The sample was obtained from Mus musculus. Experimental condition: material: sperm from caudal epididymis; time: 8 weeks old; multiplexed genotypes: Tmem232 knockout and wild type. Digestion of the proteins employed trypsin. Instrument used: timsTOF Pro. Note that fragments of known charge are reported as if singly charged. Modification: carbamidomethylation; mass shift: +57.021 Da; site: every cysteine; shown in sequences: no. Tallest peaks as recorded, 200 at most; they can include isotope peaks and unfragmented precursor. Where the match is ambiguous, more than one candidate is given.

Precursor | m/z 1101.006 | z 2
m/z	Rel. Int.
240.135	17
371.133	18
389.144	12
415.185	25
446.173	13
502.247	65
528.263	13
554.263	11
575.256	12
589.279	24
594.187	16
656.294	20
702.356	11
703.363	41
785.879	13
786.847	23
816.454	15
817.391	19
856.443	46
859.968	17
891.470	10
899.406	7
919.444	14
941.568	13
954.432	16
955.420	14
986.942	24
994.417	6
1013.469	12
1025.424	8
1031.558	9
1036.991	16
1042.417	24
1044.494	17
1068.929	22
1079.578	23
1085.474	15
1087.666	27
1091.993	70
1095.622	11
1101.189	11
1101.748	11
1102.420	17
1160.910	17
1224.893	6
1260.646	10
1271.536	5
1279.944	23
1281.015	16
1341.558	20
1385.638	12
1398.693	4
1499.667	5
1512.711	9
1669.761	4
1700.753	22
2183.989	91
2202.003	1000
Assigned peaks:
b3-H2O 371.13
b3 389.14
y4 502.25
b5 575.26
y5 589.28
y6 702.36
y7 817.39
b18-H2O++ 954.43
y18++ 986.94
b10 1042.42
prec-H2O++ 1091.99
y11 1260.65
y13 1512.71
Proposed sequence: EVCVSGGDHTQLTDLSPEEK
Assignment confidence: good, 90%
Cleavages seen: 10 of 19
Taxon: Mus musculus
Neutral mass: 2199.997 Da